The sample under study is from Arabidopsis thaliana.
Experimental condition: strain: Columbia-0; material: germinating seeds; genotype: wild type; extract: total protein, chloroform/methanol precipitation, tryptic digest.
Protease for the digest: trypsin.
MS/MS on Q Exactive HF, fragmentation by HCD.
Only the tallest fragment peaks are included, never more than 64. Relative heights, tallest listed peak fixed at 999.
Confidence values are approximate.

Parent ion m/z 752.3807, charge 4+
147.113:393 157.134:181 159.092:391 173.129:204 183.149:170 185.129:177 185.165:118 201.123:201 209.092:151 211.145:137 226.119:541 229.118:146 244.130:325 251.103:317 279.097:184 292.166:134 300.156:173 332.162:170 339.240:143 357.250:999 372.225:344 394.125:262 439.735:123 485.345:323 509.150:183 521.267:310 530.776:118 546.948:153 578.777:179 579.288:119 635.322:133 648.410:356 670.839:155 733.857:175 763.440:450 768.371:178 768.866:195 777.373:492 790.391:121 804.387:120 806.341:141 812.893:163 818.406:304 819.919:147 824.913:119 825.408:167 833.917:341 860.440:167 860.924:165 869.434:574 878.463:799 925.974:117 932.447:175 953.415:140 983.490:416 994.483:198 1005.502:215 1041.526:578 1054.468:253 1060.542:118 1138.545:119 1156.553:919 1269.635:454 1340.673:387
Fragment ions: 147.11 -> y1 +K | 357.25 -> y3 +PL | 485.35 -> y4 +K | 648.41 -> y5 +Y | 763.44 -> y6 +D | 878.46 -> y7 +D | 439.74 -> y7(2+) | 1041.53 -> y8 +Y | 521.27 -> y8(2+) | 1156.55 -> y9 +D | 578.78 -> y9(2+) | 1269.64 -> y10 +L | 635.32 -> y10(2+) | 1340.67 -> y11 +A | 670.84 -> y11(2+) | 244.13 -> b2 +KD | 372.23 -> b3 +K | 818.41 -> b7 | 932.45 -> b8 +N | 1060.54 -> b9 +K | 530.78 -> b9(2+) | 733.86 -> b12(2+) +YGW | 777.37 -> b13(2+) +S | 833.92 -> b14(2+) +I | 869.43 -> b15(2+) +A | 925.97 -> b16(2+) +L | 983.49 -> b17(2+) +D | 339.24 -> y3-H2O | 1138.55 -> y9-H2O | 226.12 -> b2-H2O | 768.37 -> b13-H2O(2+) | 768.87 -> b13-NH3(2+) | 824.91 -> b14-H2O(2+) | 825.41 -> b14-NH3(2+) | 860.92 -> b15-NH3(2+) | 157.13 -> internal IA-CO | 173.13 -> internal SI-CO | 183.15 -> internal PL-CO | 185.13 -> internal IA | 201.12 -> internal SI | 211.15 -> internal PL | 229.12 -> internal LD | 251.10 -> internal DY-CO | 279.10 -> internal DY | 292.17 -> internal KY | 300.16 -> internal ALD | 332.16 -> internal PSF | 394.13 -> internal DYD | 509.15 -> internal DYDD | 159.09 -> immonium W
Best candidate: KDKPSFDNKYGWSIALDYDDYKPLK
Assignment confidence: confident, 99%
Other contenders: -
Formula: C140H204N32O42
Monoisotopic mass: 3005.4811 Da
Error: +4.2 ppm
Intensity explained: 87%
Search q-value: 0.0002